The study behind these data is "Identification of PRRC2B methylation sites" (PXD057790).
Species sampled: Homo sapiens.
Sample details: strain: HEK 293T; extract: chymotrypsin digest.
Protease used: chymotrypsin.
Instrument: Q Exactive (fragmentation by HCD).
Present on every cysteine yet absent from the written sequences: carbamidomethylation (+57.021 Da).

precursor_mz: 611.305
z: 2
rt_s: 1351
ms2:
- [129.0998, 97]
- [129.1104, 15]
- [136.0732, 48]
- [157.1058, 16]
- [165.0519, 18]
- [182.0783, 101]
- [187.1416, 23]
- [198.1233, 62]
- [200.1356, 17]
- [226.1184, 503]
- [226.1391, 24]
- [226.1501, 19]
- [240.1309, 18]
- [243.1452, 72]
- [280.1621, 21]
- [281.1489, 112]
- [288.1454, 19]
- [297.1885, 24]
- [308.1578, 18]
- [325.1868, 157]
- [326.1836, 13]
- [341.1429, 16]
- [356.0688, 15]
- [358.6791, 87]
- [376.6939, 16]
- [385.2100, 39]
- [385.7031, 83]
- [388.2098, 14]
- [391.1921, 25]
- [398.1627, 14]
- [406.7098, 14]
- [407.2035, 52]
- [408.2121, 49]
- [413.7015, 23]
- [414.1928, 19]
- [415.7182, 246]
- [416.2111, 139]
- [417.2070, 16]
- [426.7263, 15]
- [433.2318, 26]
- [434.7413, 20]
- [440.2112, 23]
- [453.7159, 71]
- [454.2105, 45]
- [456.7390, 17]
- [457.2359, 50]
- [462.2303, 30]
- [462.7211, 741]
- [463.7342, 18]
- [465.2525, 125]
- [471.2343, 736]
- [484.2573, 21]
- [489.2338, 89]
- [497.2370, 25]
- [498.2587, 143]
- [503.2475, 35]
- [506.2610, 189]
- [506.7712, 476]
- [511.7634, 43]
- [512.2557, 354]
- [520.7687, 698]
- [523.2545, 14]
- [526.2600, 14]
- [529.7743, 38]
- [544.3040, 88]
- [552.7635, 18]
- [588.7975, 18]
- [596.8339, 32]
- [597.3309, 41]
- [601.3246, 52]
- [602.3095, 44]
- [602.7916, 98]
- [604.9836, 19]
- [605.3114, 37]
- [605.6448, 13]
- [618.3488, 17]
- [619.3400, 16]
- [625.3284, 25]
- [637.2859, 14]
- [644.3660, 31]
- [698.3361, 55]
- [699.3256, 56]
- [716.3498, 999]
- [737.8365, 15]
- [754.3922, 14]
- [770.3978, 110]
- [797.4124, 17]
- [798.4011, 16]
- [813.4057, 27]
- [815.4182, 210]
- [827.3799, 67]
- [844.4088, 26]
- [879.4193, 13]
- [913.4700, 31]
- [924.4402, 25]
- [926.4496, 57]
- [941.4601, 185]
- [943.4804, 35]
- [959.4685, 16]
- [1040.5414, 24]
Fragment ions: 136.07 = imm. Y; 182.08 = y1; 198.12 = internal-PQ-CO; 226.12 = internal-PQ; 281.15 = y2; 288.15 = b2; 325.19 = internal-PQV; 341.14 = internal-DPQ; 358.68 = b6²⁺; 388.21 = a3; 407.20 = b7²⁺; 416.21 = b3; 440.21 = internal-DPQV; 462.23 = b8-H2O²⁺; 462.72 = b8-NH3²⁺; 471.23 = b8²⁺; 489.23 = y4-NH3; 506.26 = y4; 511.76 = b9-H2O²⁺; 512.26 = b9-NH3²⁺; 520.77 = b9²⁺; 544.30 = b4; 601.32 = b5; 602.79 = precursor-NH3²⁺; 698.34 = b6-H2O; 699.33 = b6-NH3; 716.35 = b6; 813.41 = b7; 913.47 = a8; 924.44 = b8-NH3; 941.46 = b8; 1040.54 = b9
Shortlist:
1. RMQKGDPQVY	99%
Modifications: none; Elemental formula: C52H84N16O16S; Calculated mass: 1220.5972 Da; Matched intensity: 66%; Bonds covered: 8 of 9; Precursor neutral mass: 1220.595 Da; Stretches of unproven order: R1-M2